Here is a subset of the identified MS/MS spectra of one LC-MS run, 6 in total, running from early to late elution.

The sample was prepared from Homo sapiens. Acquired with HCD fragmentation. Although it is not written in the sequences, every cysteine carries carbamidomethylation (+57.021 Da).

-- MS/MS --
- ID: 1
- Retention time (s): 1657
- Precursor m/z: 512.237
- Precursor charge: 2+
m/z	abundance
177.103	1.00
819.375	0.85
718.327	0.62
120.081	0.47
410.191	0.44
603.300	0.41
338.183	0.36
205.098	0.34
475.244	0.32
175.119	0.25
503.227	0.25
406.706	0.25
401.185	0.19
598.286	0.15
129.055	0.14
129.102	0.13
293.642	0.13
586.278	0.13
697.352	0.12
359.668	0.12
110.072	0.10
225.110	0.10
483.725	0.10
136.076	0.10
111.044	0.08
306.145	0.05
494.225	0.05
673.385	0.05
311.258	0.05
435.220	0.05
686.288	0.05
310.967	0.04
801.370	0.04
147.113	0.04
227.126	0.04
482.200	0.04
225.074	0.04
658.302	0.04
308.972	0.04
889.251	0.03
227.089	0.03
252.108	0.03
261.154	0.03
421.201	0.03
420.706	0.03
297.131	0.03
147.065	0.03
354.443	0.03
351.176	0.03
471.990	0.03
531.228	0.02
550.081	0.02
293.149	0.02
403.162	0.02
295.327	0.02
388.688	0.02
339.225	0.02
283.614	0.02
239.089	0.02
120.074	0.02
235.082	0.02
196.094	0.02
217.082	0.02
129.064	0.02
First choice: GFTDQHYR
Match probability: 99%
Also possible: none
Protein match: Glutathione peroxidase 7 (GPX7, Q96SL4)
Ion assignments: immonium H at 110.072, immonium F at 120.081, immonium Y at 136.076, y(1) at 175.119, a(2) at 177.103, b(2) at 205.098, internal-TD at 217.082, y(4)-NH3 2+ at 293.642, b(3) at 306.145, y(2) at 338.183, y(5) 2+ at 359.668, y(6)-H2O 2+ at 401.185, b(4)-H2O at 403.162, y(6) 2+ at 410.191, y(3) at 475.244, internal-TDQH at 482.200, y(7) 2+ at 483.725, precursor-H2O 2+ at 503.227, y(4)-NH3 at 586.278, y(4) at 603.300, b(6) at 686.288, y(5) at 718.327, y(6)-H2O at 801.370, y(6) at 819.375

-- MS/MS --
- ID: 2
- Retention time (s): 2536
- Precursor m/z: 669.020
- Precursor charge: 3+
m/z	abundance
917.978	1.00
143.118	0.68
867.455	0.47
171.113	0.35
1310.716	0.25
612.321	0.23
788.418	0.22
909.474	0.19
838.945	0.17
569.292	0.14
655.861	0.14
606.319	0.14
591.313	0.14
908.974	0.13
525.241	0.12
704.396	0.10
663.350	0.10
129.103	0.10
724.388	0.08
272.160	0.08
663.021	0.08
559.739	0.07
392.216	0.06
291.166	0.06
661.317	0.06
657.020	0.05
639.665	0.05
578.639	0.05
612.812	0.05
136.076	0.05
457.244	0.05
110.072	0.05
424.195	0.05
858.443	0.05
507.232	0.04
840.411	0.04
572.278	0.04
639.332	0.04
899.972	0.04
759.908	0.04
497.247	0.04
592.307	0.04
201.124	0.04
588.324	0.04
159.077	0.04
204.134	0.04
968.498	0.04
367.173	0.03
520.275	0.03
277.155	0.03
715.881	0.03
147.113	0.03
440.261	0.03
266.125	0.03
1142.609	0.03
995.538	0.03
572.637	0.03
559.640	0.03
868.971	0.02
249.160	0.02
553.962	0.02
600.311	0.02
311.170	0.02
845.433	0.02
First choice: AVTGTGAHPAFKYLAQTSGK
Match probability: 99%
Also possible: none
Protein match: Glutathione peroxidase 7 (GPX7, Q96SL4)
Ion assignments: immonium H at 110.072, y(1)-H2O at 129.103, immonium Y at 136.076, a(2) at 143.118, y(1) at 147.113, internal-TG at 159.077, b(2) at 171.113, internal-VT at 201.124, y(2) at 204.134, internal-YL-CO at 249.160, internal-GAH at 266.125, b(3) at 272.160, internal-YL at 277.155, y(3) at 291.166, b(4)-H2O at 311.170, internal-TGAH at 367.173, y(4) at 392.216, y(5) at 520.275, y(17) 3+ at 578.639, y(6) at 591.313, y(18) 3+ at 612.321, y(12) 2+ at 655.861, precursor-H2O 3+ at 663.021, precursor-NH3 3+ at 663.350, y(7) at 704.396, y(13)-NH3 2+ at 715.881, y(13) 2+ at 724.388, y(14) 2+ at 759.908, y(15) 2+ at 788.418, y(16) 2+ at 838.945, b(10)-H2O at 845.433, y(17)-H2O 2+ at 858.443, y(8) at 867.455, y(18)-H2O 2+ at 908.974, y(18)-NH3 2+ at 909.474, y(18) 2+ at 917.978, y(10) at 1142.609, y(12) at 1310.716

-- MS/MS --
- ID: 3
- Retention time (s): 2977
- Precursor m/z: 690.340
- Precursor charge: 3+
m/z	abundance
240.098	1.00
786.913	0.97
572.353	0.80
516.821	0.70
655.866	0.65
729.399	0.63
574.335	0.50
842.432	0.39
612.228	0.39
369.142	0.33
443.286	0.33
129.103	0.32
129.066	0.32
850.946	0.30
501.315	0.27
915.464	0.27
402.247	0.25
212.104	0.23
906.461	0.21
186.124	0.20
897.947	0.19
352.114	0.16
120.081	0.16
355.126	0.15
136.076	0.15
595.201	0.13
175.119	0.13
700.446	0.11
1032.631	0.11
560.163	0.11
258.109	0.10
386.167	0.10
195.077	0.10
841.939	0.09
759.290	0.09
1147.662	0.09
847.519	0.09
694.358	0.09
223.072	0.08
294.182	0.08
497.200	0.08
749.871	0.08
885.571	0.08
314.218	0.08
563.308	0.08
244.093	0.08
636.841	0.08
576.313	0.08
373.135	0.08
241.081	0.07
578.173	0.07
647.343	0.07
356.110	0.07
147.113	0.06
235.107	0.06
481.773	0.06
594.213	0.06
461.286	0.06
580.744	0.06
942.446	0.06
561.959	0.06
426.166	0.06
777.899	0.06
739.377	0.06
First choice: [Gln->pyro-Glu]-QQEQDFYDFKAVNIRGK
Match probability: 99%
Also possible: none
Protein match: Glutathione peroxidase 7 (GPX7, Q96SL4)
Ion assignments: immonium F at 120.081, y(1)-H2O at 129.103, immonium Y at 136.076, y(1) at 147.113, y(2)-H2O at 186.124, a(2) at 212.104, b(2)-NH3 at 223.072, b(2) at 240.098, internal-QD at 244.093, internal-QE at 258.109, y(5) 2+ at 294.182, b(3)-NH3 at 352.114, internal-EQD-H2O at 355.126, b(3) at 369.142, internal-EQD at 373.135, internal-QEQ at 386.167, internal-DFY at 426.166, y(8) 2+ at 443.286, b(4) at 497.200, y(9) 2+ at 516.821, y(10) 2+ at 574.335, b(5)-H2O at 594.213, b(5)-NH3 at 595.201, b(5) at 612.228, y(11) 2+ at 655.866, y(12) 2+ at 729.399, b(6) at 759.290, y(13) 2+ at 786.913, y(14)-H2O 2+ at 841.939, y(14)-NH3 2+ at 842.432, y(14) 2+ at 850.946, y(8) at 885.571, y(15)-H2O 2+ at 906.461, y(15) 2+ at 915.464, y(9) at 1032.631, y(10) at 1147.662

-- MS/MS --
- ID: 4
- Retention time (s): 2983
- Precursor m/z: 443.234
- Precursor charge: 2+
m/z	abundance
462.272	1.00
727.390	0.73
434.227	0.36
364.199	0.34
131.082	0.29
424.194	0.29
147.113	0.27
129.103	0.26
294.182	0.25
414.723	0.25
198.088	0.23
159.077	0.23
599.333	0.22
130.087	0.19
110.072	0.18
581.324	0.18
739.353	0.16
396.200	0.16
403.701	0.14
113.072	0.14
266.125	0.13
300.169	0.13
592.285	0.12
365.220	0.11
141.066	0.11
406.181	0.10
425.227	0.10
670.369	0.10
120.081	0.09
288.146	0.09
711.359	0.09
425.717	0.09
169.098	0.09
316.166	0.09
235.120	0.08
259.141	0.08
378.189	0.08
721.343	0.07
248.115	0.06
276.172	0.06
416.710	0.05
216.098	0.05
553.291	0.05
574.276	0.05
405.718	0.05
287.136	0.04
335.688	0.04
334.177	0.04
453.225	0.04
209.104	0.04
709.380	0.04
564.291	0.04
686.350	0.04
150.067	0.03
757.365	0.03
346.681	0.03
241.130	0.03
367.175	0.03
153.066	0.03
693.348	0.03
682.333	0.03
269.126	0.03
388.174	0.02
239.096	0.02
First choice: GTGAHPAFK
Match probability: 99%
Also possible: none
Protein match: Glutathione peroxidase 7 (GPX7, Q96SL4)
Ion assignments: immonium H at 110.072, immonium F at 120.081, y(1)-H2O at 129.103, y(1)-NH3 at 130.087, a(2) at 131.082, b(2)-H2O at 141.066, y(1) at 147.113, b(2) at 159.077, internal-PA at 169.098, b(3)-H2O at 198.088, internal-AH at 209.104, b(3) at 216.098, internal-HP at 235.120, a(4) at 259.141, internal-GAH at 266.125, b(4)-H2O at 269.126, y(2)-H2O at 276.172, b(4) at 287.136, y(2) at 294.182, y(5) 2+ at 300.169, internal-PAF at 316.166, y(6) 2+ at 335.688, y(7) 2+ at 364.199, y(3) at 365.220, internal-TGAH at 367.175, a(5) at 396.200, y(8)-H2O 2+ at 405.718, b(5)-H2O at 406.181, y(8) 2+ at 414.723, b(5) at 424.194, precursor-H2O 2+ at 434.227, internal-HPAF at 453.225, y(4) at 462.272, a(7) at 564.291, b(7)-H2O at 574.276, b(7) at 592.285, y(5) at 599.333, y(6) at 670.369, a(8) at 711.359, b(8)-H2O at 721.343, y(7) at 727.390, b(8) at 739.353

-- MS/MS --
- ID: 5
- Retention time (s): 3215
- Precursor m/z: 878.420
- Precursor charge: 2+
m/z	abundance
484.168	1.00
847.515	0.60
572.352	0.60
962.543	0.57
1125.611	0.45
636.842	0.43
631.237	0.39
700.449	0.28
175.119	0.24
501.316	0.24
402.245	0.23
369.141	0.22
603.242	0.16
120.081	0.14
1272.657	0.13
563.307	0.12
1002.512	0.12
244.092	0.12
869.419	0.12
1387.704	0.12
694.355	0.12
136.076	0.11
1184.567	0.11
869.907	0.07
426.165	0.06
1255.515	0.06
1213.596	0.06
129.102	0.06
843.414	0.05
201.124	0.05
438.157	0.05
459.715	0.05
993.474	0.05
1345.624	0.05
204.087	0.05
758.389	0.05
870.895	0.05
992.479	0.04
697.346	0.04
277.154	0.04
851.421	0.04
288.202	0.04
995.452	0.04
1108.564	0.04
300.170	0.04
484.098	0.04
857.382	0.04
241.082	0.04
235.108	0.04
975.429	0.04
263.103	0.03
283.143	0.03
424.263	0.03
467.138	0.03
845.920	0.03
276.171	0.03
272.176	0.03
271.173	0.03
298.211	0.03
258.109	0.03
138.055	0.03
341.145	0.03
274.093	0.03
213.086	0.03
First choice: [Gln->pyro-Glu]-QEQDFYDFKAVNIR
Match probability: 99%
Also possible: none
Protein match: Glutathione peroxidase 7 (GPX7, Q96SL4)
Ion assignments: immonium F at 120.081, immonium Y at 136.076, y(1) at 175.119, a(2) at 213.086, internal-DF-CO at 235.108, b(2) at 241.082, internal-QD at 244.092, internal-EQ at 258.109, internal-DF at 263.103, y(2)-NH3 at 271.173, internal-FK at 276.171, y(2) at 288.202, a(3) at 341.145, b(3) at 369.141, y(3) at 402.245, y(7) 2+ at 424.263, internal-DFY at 426.165, b(4)-NH3 at 467.138, b(4) at 484.168, y(4) at 501.316, y(9) 2+ at 563.307, y(5) at 572.352, a(5) at 603.242, b(5) at 631.237, y(10) 2+ at 636.842, y(11) 2+ at 694.355, y(6) at 700.449, y(12) 2+ at 758.389, y(7) at 847.515, precursor-H2O 2+ at 869.419, precursor-NH3 2+ at 869.907, y(8) at 962.543, y(9) at 1125.611, y(11) at 1387.704

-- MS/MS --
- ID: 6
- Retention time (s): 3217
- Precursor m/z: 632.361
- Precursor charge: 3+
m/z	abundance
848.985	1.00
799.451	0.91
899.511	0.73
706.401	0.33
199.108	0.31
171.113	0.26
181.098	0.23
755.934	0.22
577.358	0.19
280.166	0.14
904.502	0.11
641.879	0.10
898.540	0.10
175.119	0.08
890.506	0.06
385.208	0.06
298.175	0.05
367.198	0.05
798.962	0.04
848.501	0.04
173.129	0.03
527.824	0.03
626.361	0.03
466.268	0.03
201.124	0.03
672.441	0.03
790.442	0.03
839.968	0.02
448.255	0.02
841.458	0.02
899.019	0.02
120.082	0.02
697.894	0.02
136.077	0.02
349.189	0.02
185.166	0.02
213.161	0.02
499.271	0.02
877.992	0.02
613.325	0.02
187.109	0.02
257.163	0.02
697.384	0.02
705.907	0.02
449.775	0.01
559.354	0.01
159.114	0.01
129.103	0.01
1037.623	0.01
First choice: PTVSVEEVRPQ[Deamidated]ITALVR
Match probability: 99%
Also possible: none
Protein match: Glutathione peroxidase 7 (GPX7, Q96SL4)
Ion assignments: internal-VS-CO at 159.114, a(2) at 171.113, internal-TV-CO at 173.129, y(1) at 175.119, b(2)-H2O at 181.098, internal-LV-CO at 185.166, internal-VS at 187.109, b(2) at 199.108, internal-TV at 201.124, internal-LV at 213.161, y(2)-NH3 at 257.163, b(3)-H2O at 280.166, b(3) at 298.175, b(4)-H2O at 367.198, b(4) at 385.208, y(8) 2+ at 449.775, b(5)-H2O at 466.268, b(9) 2+ at 499.271, y(9) 2+ at 527.824, y(5) at 559.354, y(10) 2+ at 577.358, b(6) at 613.325, precursor-H2O 3+ at 626.361, y(11) 2+ at 641.879, y(6) at 672.441, y(12)-NH3 2+ at 697.894, y(12) 2+ at 706.401, y(13) 2+ at 755.934, y(14)-H2O 2+ at 790.442, y(14) 2+ at 799.451, y(15) 2+ at 848.985, y(16)-H2O 2+ at 890.506, y(8) at 898.540, y(16) 2+ at 899.511